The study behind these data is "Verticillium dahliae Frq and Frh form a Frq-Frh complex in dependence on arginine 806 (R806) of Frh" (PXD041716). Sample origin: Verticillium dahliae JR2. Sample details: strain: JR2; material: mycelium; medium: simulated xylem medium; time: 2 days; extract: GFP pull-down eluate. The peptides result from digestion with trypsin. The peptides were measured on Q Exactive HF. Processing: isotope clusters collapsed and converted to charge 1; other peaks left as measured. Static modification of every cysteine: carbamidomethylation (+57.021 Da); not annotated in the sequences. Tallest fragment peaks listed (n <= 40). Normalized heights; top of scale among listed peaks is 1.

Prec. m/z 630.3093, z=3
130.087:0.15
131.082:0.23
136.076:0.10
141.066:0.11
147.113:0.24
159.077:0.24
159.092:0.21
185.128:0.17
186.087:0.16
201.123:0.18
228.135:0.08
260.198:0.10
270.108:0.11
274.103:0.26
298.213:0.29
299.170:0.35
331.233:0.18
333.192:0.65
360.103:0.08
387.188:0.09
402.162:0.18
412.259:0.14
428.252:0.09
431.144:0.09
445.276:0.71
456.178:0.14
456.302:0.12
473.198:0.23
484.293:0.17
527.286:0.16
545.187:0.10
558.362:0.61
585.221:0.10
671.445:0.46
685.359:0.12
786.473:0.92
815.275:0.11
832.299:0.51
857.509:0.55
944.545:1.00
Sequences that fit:
  ASENAEDDISADLLNAIK (99%)
Mods: none
Precursor error: -0.1 ppm
Intensity explained: 82%
Cleavages seen: 13 of 17
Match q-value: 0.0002
Measured neutral mass: 1887.906 Da
Stretches of unproven order: A1-S2, E3-N4, E6-D8
What each peak is:
- 147.11: y1 +K
- 260.20: y2 +I
- 331.23: y3 +A
- 445.28: y4 +N
- 558.36: y5 +L
- 671.45: y6 +L
- 786.47: y7 +D
- 857.51: y8 +A
- 944.55: y9 +S
- 159.08: b2 +AS
- 402.16: b4 +EN
- 473.20: b5 +A
- 832.30: b8 +EDD
- 130.09: y1-17
- 428.25: y4-17
- 141.07: b2-18
- 270.11: b3-18
- 456.18: b5-17
- 585.22: b6-17
- 815.28: b8-17
- 131.08: a2
- 185.13: int AI
- 186.09: int NA
- 201.12: int IS
- 228.14: int LN
- 274.10: int SAD
- 299.17: int LNA
- 360.10: int EDD
- 387.19: int DISA
- 412.26: int LLNA
- 431.14: int AEDD